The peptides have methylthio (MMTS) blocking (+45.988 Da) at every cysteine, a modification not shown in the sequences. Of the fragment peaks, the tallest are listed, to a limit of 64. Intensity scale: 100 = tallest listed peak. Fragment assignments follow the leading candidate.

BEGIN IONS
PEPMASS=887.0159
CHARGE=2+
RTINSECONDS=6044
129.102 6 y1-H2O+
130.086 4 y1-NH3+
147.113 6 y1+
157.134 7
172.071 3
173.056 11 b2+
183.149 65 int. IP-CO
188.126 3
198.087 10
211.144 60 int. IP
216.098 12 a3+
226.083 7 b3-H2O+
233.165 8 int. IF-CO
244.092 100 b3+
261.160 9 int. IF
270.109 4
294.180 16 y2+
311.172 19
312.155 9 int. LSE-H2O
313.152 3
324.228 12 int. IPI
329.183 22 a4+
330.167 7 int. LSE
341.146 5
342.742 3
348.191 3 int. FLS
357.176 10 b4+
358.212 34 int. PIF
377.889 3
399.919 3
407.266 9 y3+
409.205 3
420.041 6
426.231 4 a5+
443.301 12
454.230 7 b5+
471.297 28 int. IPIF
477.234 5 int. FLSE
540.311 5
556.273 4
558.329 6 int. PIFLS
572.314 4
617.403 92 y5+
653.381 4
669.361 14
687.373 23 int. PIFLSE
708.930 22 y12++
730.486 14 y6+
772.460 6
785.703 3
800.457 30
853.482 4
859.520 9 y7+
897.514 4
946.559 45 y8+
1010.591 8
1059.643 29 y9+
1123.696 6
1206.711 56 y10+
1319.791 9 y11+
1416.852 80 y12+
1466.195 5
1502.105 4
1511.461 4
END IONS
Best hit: GDAIPIFLSEIPLLFK
Conf.: very strong, 99%
Mods: none; Matched intensity: 82%; Cleavages seen: 13 of 15; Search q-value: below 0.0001; Protein: Uncharacterized protein LOC103508190 (LOC103508190, A0A3Q0IQT6); Protein positions: 136-151; Taxon: Diaphorina citri; Order not shown by the fragments: G1-D2, P12-L13

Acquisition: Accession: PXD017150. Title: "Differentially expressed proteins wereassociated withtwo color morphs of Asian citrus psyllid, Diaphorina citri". Sample source (organism): Diaphorina citri. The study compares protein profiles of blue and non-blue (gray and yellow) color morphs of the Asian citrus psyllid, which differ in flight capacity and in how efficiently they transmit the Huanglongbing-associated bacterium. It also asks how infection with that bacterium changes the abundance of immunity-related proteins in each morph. enzyme=trypsin. The mass spectrometer used for acquisition was Q Exactive.